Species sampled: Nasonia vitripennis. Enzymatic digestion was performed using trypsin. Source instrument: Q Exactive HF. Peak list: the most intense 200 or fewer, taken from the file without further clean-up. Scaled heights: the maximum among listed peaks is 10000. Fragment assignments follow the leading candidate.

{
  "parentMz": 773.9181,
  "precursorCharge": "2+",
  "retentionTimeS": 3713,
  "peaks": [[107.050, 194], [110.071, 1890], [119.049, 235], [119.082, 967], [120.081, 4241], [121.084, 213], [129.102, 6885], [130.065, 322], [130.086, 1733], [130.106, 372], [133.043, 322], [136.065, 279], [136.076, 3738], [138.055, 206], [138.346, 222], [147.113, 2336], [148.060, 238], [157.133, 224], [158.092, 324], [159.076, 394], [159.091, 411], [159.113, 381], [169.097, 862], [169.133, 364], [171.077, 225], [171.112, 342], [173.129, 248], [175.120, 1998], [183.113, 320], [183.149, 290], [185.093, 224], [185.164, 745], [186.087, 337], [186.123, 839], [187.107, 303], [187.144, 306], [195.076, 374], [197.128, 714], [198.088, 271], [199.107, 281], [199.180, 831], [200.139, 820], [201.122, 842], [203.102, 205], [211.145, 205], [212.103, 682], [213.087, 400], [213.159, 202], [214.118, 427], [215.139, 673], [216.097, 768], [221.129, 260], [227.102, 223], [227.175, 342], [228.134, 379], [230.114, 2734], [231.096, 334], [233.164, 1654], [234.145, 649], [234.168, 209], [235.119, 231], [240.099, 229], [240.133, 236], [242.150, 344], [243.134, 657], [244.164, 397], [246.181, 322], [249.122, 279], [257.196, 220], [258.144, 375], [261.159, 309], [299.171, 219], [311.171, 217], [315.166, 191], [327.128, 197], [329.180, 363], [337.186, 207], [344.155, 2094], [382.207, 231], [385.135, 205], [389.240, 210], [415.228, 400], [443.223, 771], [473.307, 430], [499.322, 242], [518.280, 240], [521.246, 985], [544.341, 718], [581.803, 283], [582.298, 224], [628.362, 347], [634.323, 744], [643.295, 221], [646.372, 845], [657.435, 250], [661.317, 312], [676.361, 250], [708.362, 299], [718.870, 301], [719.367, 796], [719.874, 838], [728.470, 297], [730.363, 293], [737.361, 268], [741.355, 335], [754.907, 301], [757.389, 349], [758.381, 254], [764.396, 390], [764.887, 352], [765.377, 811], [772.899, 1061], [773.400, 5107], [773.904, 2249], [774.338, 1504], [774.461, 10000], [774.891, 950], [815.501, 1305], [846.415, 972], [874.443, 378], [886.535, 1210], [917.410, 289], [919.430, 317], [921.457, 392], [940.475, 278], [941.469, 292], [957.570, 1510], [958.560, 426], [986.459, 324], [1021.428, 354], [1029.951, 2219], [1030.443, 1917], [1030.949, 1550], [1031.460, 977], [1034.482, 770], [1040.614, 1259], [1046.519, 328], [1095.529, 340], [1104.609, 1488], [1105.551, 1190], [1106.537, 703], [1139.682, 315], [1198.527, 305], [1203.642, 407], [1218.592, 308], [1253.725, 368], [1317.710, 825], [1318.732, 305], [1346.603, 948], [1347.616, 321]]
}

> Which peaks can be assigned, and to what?
129.102 is y1-H2O, 130.086 is y1-NH3, 130.106 is y1-H2O 13C, 147.113 is y1, 212.103 is b2-H2O, 213.087 is b2-NH3, 230.114 is b2, 246.181 is y2, 299.171 is internal IAN, 327.128 is b3-NH3, 344.155 is b3, 415.228 is a4, 443.223 is b4, 473.307 is y4, 544.341 is y5, 643.295 is b6-H2O, 657.435 is y6, 728.470 is y7, 815.501 is y8, 886.535 is y9, 957.570 is y10, 986.459 is b10-NH3, 1040.614 is y11-CH4SO, 1104.609 is y11, 1139.682 is y12-CH4SO, 1253.725 is y13-CH4SO, 1317.710 is y13

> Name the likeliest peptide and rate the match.
#1 TQNVM(+15.99)AASAIANIVK: 0.99

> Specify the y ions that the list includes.
y1, y2, y4, y5, y6, y7, y8, y9, y10, y11 and y13.

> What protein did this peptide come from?
T-complex protein 1 subunit alpha (100115577, A0A7M7G490), residues 22 to 36.